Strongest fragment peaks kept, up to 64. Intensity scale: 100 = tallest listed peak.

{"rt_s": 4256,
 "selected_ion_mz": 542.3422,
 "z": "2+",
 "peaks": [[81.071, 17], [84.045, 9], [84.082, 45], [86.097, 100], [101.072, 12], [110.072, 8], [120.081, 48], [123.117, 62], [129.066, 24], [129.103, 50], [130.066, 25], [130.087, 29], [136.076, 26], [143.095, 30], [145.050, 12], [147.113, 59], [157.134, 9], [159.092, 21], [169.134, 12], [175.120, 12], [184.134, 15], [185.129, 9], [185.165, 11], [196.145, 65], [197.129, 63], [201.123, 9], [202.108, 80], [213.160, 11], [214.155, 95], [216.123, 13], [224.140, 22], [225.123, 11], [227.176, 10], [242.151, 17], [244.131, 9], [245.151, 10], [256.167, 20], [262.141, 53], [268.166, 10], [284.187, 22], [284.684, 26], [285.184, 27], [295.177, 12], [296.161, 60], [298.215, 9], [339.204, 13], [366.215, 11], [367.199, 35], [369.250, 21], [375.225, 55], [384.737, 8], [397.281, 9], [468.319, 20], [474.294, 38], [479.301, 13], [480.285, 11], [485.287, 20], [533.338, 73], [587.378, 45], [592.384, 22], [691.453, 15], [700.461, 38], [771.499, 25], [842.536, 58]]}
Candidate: QIAALLVLDK, 99%
Chemical formula: C50H90N12O14
Calculated mass: 1082.6699 Da
Mass error: -0.1 ppm
Protein: CbbX protein (cbbX, D8LPQ0)
Organism: Ectocarpus siliculosus
Measured neutral mass: 1082.670 Da
Order taken from the database: Q1-I2
Fragment ions:
imm. Q-NH3: 84.05
imm. K-NH3: 84.08
imm. L/I: 86.10
a1: 101.07
y1-H2O: 129.10
y1-NH3: 130.09
y1: 147.11
int(IA-CO): 157.13
int(IA): 185.13
int(LV-CO): 185.17
int(LV): 213.16
a2: 214.16
b2-H2O: 224.14
b2-NH3: 225.12
int(LL): 227.18
b2: 242.15
y2-H2O: 244.13
int(IAA): 256.17
y2: 262.14
y5-H2O++: 285.18
b3-H2O: 295.18
b3-NH3: 296.16
int(ALL): 298.22
b4-H2O: 366.22
b4-NH3: 367.20
int(IAAL): 369.25
y3: 375.23
int(ALLV): 397.28
y4: 474.29
b5-H2O: 479.30
b5-NH3: 480.29
precursor-H2O++: 533.34
y5: 587.38
b6-H2O: 592.38
b7-H2O: 691.45
y6: 700.46
y7: 771.50
y8: 842.54

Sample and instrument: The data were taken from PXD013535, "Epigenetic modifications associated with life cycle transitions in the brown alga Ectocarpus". The sample originates from Ectocarpus siliculosus. Protein digestion was performed with trypsin. The peptide ions were fragmented by HCD; the mass spectrometer was Q Exactive HF-X.